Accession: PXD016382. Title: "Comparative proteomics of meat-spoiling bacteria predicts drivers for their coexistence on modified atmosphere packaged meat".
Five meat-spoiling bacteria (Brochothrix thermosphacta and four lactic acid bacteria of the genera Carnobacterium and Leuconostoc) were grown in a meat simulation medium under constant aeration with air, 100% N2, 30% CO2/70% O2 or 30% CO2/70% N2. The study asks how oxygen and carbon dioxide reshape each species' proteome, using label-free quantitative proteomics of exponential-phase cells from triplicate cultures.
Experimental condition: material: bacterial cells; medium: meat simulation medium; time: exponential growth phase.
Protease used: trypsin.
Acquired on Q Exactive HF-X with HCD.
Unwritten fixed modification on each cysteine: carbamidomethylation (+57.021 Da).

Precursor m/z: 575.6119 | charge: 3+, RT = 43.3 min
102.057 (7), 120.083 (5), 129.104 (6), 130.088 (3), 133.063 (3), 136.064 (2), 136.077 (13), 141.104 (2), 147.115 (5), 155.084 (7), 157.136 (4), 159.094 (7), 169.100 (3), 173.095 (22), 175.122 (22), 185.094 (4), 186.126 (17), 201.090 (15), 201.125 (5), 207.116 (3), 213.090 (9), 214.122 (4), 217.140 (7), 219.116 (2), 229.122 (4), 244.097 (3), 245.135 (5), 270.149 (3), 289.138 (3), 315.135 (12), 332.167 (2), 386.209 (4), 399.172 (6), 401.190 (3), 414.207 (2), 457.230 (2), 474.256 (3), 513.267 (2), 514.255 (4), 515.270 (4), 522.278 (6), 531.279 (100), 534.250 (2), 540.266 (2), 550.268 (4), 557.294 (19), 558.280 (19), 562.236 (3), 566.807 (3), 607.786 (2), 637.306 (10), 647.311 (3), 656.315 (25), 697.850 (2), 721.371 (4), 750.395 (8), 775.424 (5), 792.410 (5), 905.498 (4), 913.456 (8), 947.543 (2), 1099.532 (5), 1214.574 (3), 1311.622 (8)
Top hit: AENVPDWYIDSCKK
P(correct): 0.99
Not ruled out: none found
Modified residues: only the fixed ones
Molecular formula: C76H113N19O25S
Calculated mass: 1723.7876 Da
Precursor mass error: +15.2 ppm
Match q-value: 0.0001
Protein: DNA polymerase III PolC-type (polC, A0A1D2JQL0)
Position in protein: 1248-1261
Protein's organism: Brochothrix thermosphacta
Precursor neutral mass: 1723.814 Da
Order not fixed by the main ion series: A1-E2, S11-K13
Peaks accounted for: y10^2+ 656.315; a2 173.095; b2 201.090; imm Y 136.077; b3 315.135; y5 637.306; y6 750.395; y10 1311.622; y7 913.456; imm E 102.057; imm W 159.094; internal-PDW 399.172; y4 522.278; y1-18 129.104; y8 1099.532; y1 147.115; a4 386.209; y8^2+ 550.268; y9 1214.574; internal-PDWY 562.236; y1-17 130.088; y10-18^2+ 647.311; y7^2+ 457.230; b4 414.207; y9^2+ 607.786